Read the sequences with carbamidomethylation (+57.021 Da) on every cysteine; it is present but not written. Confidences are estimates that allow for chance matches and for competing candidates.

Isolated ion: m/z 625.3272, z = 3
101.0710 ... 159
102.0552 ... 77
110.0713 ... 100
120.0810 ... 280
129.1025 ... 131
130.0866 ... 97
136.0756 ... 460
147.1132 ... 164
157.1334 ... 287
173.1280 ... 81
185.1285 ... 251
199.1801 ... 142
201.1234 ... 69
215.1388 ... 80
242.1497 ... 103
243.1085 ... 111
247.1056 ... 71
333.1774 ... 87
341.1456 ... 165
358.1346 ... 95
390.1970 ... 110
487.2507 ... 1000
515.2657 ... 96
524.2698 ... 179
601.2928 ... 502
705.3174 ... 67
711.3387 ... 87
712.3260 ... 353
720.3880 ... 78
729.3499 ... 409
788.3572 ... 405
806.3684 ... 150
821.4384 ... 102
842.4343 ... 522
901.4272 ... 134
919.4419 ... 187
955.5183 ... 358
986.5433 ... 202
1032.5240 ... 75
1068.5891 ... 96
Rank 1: LADGGQYTLLLQNPGGEK, 99%
Modified residues: none
Theoretical neutral mass: 1872.9581 Da
Precursor error: +0.9 ppm
Share of listed intensity explained: 83%
Bonds covered: 11 of 17
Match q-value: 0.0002
Species: Danio rerio
Stretches of unproven order: L1-A2, D3-Y7, G16-E17
Annotated peaks: 101.0710 Q immonium | 102.0552 E immonium | 129.1025 y1-H2O | 130.0866 y1-NH3 | 136.0756 Y immonium | 147.1132 y1 | 157.1334 a2 | 185.1285 b2 | 215.1388 int TL | 242.1497 int LQ | 243.1085 int QN | 333.1774 y3 | 341.1456 int PGGE | 358.1346 int DGGQ | 390.1970 y4 | 487.2507 y5 | 601.2928 y6 | 705.3174 b7 | 711.3387 y7-H2O | 712.3260 y7-NH3 | 729.3499 y7 | 788.3572 b8-H2O | 806.3684 b8 | 842.4343 y8 | 901.4272 b9-H2O | 919.4419 b9 | 955.5183 y9 | 1032.5240 b10 | 1068.5891 y10

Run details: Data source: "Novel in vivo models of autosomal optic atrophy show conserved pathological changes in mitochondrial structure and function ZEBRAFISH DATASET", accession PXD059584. The biological source of the sample is Danio rerio. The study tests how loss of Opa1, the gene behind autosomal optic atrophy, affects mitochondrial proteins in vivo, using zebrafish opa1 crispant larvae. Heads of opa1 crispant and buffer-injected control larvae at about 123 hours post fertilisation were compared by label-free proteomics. Recorded for this sample: material: larval heads. The digesting enzyme was trypsin. Instrument = Q Exactive. Where isotope peaks gave a fragment's charge, it was converted to its singly charged m/z.